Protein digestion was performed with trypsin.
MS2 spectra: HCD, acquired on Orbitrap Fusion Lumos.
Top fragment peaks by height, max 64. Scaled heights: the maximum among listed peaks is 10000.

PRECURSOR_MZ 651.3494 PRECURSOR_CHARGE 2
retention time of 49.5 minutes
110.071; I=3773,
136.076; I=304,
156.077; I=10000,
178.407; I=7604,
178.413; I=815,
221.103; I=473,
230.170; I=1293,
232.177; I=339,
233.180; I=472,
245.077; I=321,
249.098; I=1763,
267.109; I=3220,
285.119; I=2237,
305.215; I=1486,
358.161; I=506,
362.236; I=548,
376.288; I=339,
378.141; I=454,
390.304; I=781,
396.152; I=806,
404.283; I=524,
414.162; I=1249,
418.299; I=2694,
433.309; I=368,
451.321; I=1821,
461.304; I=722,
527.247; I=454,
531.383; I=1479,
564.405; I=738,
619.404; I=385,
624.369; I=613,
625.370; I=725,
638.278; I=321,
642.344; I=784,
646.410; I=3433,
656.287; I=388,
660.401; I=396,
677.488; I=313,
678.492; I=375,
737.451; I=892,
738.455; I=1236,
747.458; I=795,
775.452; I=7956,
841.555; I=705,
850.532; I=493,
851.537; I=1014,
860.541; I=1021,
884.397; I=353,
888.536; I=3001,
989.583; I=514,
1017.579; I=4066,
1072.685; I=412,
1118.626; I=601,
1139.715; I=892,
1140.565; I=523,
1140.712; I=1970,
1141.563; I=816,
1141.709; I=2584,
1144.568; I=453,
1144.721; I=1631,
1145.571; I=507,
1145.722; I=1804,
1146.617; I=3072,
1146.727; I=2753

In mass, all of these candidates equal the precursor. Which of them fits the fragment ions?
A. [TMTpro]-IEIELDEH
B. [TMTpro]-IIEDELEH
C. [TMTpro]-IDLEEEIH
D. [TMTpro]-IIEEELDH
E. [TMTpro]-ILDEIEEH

Final answer: E, [TMTpro]-ILDEIEEH. Totals of matched b and y ions: 6 for A, 9 for B, 8 for C, 5 for D and 13 for E.

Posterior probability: 99%
Fragment assignments: 110.071 is imm H | 156.077 is y1 | 245.077 is int DE | 267.109 is y2-H2O | 285.119 is y2 | 305.215 is cleaved tag | 358.161 is int LDE | 390.304 is a1 | 396.152 is y3-H2O | 414.162 is y3 | 418.299 is b1 | 527.247 is y4 | 531.383 is b2 | 638.278 is y5-H2O | 642.344 is prec-H2O(2+) | 646.410 is b3 | 656.287 is y5 | 747.458 is a4 | 775.452 is b4 | 860.541 is a5 | 884.397 is y7 | 888.536 is b5 | 989.583 is a6 | 1017.579 is b6 | 1118.626 is a7 | 1146.617 is b7